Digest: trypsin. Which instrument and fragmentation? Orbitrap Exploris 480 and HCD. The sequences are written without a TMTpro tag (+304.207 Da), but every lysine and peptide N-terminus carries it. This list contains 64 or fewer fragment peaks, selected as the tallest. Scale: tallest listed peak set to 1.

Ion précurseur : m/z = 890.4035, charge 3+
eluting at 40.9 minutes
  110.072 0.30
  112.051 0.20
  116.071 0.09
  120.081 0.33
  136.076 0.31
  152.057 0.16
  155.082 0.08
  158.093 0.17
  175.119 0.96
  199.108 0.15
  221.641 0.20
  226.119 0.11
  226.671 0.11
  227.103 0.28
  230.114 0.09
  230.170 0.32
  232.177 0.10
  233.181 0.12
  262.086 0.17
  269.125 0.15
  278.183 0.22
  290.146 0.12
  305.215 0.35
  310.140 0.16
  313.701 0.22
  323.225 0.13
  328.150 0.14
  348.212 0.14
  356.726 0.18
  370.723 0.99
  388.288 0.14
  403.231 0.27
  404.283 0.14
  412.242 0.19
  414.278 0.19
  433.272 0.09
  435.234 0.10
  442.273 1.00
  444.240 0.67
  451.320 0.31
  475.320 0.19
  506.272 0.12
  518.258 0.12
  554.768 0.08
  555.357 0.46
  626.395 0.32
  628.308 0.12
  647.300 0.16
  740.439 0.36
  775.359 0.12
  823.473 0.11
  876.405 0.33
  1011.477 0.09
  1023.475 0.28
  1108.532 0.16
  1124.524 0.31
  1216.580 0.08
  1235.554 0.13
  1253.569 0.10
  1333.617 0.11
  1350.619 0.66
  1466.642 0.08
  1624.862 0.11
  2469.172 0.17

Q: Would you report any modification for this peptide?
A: Yes; oxidation on M5.

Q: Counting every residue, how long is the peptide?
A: Its length is 20 residues.

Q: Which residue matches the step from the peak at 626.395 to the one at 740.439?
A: Observed difference: 114.044. Matching residue: asparagine (N). Residue mass: 114.043.

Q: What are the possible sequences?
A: HLANM[Oxidation]MGEDPETFTQEDIDR
Estimated confidence: 95%

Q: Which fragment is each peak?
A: 110.072 is immonium H | 120.081 is immonium F | 158.093 is y_1-NH3+ | 175.119 is y_1+ | 199.108 is int(PE-CO) | 221.641 is b_1++ | 227.103 is int(PE) | 230.114 is int(TQ) | 262.086 is int(NM[Oxidation]) | 278.183 is b_2++ | 290.146 is y_2+ | 305.215 is tag ion | 310.140 is int(PET-H2O) | 313.701 is b_3++ | 328.150 is int(PET) | 370.723 is b_4++ | 403.231 is y_3+ | 414.278 is a_1+ | 435.234 is b_5-H2O++ | 442.273 is b_1+ | 444.240 is b_5++ | 518.258 is y_4+ | 555.357 is b_2+ | 626.395 is b_3+ | 647.300 is y_5+ | 740.439 is b_4+ | 775.359 is y_6+ | 823.473 is b_5-CH4SO+ | 876.405 is y_7+ | 1023.475 is y_8+ | 1124.524 is y_9+ | 1235.554 is y_10-H2O+ | 1253.569 is y_10+ | 1350.619 is y_11+

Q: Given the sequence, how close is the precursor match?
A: A theoretical m/z of 890.4096 puts the error at -6.9 ppm.

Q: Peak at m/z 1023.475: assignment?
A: m/z 1023.475, ion y_8+, the last 8 residues (FTQEDIDR), charge 1+.

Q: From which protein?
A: Small ribosomal subunit protein uS9m (MRPS9, P82933), residues 87 to 106.

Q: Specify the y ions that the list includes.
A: y1, y2, y3, y4, y5, y6, y7, y8, y9, y10 and y11.